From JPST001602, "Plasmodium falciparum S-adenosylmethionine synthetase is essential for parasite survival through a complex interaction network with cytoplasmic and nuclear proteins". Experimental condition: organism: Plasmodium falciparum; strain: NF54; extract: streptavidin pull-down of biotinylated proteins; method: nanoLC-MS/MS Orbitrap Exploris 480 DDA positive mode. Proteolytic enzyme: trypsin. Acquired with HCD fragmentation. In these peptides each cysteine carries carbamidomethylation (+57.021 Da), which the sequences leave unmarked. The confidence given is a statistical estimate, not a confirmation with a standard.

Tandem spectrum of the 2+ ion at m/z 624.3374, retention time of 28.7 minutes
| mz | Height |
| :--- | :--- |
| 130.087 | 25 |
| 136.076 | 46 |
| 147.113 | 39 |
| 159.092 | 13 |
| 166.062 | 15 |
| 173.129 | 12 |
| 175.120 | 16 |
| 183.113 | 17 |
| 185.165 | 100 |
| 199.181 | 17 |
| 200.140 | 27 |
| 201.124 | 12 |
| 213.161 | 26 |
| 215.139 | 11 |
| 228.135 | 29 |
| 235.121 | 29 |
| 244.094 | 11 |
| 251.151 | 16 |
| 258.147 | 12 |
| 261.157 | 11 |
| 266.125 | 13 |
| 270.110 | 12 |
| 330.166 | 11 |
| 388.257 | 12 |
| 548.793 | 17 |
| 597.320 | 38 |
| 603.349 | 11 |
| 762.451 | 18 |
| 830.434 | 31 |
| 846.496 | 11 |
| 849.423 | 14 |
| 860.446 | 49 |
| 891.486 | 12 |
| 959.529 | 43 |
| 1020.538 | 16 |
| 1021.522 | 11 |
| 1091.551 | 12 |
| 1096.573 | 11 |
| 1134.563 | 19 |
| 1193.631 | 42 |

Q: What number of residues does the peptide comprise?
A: 10 residues.

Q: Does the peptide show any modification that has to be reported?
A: No modification to report.

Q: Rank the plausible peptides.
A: {"INEENFLLQK": "very high"}

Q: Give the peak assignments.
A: {"y1-NH3": 130.09, "y1": 147.11, "a2": 200.14, "b2": 228.14, "y2-NH3": 258.15, "y3": 388.26, "y6": 762.45, "y7": 891.49, "y8": 1020.54}
Apparently also in the isolation window: VILGAHQEVNLEPHVQEIEVSR (4+, m/z 624.84): y1 175.12, b2 213.16, y5 603.35, y7 860.45, y9 1096.57, y10 1193.63